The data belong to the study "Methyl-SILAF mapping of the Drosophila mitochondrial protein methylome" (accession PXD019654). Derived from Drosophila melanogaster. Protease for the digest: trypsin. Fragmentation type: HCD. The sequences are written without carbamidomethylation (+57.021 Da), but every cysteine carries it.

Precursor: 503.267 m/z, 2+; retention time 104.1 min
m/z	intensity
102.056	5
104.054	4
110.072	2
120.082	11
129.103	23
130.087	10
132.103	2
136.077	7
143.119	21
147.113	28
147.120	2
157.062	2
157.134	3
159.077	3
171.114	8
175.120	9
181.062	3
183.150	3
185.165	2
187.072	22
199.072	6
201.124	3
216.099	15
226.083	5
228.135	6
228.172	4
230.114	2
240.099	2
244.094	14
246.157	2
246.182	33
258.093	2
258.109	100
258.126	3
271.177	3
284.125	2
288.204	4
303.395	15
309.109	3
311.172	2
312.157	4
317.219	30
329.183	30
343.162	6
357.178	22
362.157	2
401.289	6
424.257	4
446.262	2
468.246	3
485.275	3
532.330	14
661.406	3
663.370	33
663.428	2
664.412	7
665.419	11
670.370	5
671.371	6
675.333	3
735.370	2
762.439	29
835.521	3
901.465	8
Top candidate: NEVMMILR - very high
PTMs: none
Chemical formula: C42H76N12O12S2
Calculated mass: 1004.5147 Da
Share of listed intensity explained: 23%
Source protein: Large ribosomal subunit protein uL29m (mRpL47, Q8T3V6)
Taxon: Drosophila melanogaster
Annotated peaks: 102.056 Imm-E; 104.054 Imm-M; 175.120 y1; 216.099 a2; 226.083 b2-H2O; 244.094 b2; 271.177 y2-NH3; 288.204 y2; 343.162 b3; 362.157 VMM internal; 401.289 y3; 532.330 y4; 663.370 y5; 762.439 y6